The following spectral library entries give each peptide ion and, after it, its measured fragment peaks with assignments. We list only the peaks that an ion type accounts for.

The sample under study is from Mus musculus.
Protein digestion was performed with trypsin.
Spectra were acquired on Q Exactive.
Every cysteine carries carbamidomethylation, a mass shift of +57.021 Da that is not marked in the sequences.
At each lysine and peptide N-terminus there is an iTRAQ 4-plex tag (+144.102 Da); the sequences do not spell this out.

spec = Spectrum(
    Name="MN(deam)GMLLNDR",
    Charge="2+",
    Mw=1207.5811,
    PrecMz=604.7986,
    peak_mz=[145.108, 158.093, 175.119, 248.155, 276.150, 387.162, 391.177, 579.238, 692.326, 818.420, 916.421, 933.445],
    abundance=[49, 11, 70, 9, 11, 10, 32, 17, 18, 100, 10, 45],
    annotation=["whole tag", "y1-NH3", "y1", "a1", "b1", "y3-NH3", "b2", "b4", "b5", "y7", "y8-NH3", "y8"]
)
ID confidence: high, 99%

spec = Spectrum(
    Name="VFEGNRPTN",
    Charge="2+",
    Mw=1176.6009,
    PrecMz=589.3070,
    peak_mz=[145.108, 216.182, 244.178, 331.161, 520.289, 580.792, 641.301, 658.328, 770.344, 787.369, 830.431, 917.412, 934.438],
    abundance=[93, 31, 35, 43, 19, 14, 31, 57, 20, 32, 14, 71, 100],
    annotation=["whole tag", "a1", "b1", "y3", "b3", "parent-NH3++", "y6-NH3", "y6", "y7-NH3", "y7", "b6-NH3", "y8-NH3", "y8"]
)
ID confidence: high, 99%